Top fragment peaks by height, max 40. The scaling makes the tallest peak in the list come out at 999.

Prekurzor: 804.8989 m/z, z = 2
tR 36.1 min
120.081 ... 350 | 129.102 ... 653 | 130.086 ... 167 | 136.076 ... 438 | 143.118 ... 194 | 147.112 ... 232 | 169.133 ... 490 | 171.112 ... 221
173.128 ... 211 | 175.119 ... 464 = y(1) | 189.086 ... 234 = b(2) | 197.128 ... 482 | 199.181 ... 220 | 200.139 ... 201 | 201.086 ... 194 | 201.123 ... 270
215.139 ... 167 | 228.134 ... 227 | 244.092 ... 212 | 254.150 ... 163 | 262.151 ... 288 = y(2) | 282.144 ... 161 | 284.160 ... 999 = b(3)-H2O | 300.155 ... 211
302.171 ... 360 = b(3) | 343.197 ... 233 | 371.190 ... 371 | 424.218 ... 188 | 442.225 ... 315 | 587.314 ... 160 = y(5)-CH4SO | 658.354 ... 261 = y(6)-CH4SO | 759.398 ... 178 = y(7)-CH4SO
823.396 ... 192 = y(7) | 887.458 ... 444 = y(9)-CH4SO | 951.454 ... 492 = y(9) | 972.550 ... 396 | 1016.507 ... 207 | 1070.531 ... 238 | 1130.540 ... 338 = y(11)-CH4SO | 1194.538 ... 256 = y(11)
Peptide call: TSILNEGATAM[Oxidation]LESR 0.99
PTMs: oxidation on M11
Molecular formula: C65H113N19O26S
Calculated monoisotopic mass: 1607.7825 Da
Protein: Meprin A subunit beta (Mep1b, Q61847)
Residues whose order the peaks leave open: T1-S2, N5-E6, G7-A8, T9-E13

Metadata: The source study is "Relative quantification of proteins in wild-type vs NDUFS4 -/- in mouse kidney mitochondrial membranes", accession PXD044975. The specimen is from Mus musculus. Recorded for this sample: material: kidney mitochondrial membranes; genotype: Ndufs4 knockout (-/-); health: Leigh syndrome model; time: age 4-5 weeks. Digest: trypsin. Recorded with HCD fragmentation (instrument: Q Exactive HF).